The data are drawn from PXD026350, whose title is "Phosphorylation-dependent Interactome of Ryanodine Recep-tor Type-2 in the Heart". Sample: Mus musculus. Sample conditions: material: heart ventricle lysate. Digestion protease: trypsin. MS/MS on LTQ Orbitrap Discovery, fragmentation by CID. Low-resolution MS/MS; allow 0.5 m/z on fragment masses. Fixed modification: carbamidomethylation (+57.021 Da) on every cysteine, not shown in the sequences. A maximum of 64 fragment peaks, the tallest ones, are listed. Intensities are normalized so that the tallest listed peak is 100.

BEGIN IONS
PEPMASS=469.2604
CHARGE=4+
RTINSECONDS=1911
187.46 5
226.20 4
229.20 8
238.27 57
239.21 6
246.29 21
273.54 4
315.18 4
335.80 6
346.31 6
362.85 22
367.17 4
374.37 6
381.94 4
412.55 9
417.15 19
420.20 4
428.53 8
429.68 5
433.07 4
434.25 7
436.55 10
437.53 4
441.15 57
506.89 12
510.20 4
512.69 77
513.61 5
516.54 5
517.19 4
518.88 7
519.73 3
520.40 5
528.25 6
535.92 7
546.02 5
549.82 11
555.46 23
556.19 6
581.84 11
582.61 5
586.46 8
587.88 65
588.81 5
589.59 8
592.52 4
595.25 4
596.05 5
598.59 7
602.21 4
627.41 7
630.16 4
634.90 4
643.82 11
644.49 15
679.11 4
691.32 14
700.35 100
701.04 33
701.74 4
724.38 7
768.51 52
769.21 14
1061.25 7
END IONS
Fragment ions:
y(2): 246.29
y(3): 374.37
y(4)^2: 238.27
y(10)^2: 598.59
y(13)^2: 768.51
y(13)^3: 512.69
y(14)^3: 555.46
y(15)^3: 587.88
b(4): 436.55
b(9)^2: 518.88
b(10)^2: 592.52
b(12)^2: 700.35
y(13)-H2O^3: 506.89
y(6) or b(12)-H2O^2: 691.32
b(4) isotope: 437.53
Assignment: IPKPSRDELFTDTKAR - 0.99
Calculated monoisotopic mass: 1873.0058 Da | Error: +3.6 ppm | Intensity explained: 53% | Protein: Carnitine O-palmitoyltransferase 2, mitochondrial (Cpt2, P52825) | Taxon: Mus musculus | Neutral mass: 1873.012 Da | Order taken from the database: S5-R6, D7-L9, T11-D12, A15-R16